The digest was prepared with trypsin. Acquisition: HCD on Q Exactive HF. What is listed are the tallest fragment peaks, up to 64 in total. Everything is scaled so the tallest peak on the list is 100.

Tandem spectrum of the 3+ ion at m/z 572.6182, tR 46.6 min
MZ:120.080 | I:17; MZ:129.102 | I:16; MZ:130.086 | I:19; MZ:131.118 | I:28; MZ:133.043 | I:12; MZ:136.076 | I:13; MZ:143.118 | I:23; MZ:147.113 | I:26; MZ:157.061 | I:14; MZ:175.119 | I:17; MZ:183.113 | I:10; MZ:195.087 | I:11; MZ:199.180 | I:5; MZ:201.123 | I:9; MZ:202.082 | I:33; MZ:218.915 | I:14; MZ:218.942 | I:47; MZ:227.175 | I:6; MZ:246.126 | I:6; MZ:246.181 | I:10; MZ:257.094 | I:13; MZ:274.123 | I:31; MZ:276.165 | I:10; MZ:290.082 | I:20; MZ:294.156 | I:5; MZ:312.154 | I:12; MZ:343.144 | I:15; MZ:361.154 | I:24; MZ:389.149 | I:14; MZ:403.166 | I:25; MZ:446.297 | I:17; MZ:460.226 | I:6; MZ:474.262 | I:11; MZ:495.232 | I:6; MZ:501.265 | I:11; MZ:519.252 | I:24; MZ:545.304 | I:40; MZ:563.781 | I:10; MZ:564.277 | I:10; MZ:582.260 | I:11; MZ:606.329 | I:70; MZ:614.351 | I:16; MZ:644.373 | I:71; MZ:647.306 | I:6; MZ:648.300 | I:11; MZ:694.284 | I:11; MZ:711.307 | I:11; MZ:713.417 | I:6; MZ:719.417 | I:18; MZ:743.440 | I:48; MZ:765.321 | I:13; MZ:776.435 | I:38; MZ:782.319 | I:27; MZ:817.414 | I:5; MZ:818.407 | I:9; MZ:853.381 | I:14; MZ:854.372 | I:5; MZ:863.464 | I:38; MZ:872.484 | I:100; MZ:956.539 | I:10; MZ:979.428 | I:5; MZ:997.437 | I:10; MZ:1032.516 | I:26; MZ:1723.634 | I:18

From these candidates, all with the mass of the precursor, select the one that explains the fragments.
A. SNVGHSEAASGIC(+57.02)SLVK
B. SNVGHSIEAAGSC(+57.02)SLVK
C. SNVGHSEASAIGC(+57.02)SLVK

A, i.e. SNVGHSEAASGIC(+57.02)SLVK. b and y ions matched: 13 for A, 7 for B and 9 for C.

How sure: confident
Annotation: 129.102 y(1)-H2O, 130.086 y(1)-NH3, 133.043 immonium C(cam), 147.113 y(1), 202.082 b(2), 246.181 y(2), 294.156 VGH internal, 343.144 IC(+57.02)S-H2O internal, 361.154 IC(+57.02)S internal, 446.297 y(4), 460.226 C(+57.02)SLV internal, 495.232 b(5), 582.260 b(6), 606.329 y(5), 694.284 b(7)-NH3, 711.307 b(7), 719.417 y(6), 765.321 b(8)-NH3, 776.435 y(7), 853.381 b(9), 863.464 y(8), 979.428 b(11)-H2O, 997.437 b(11)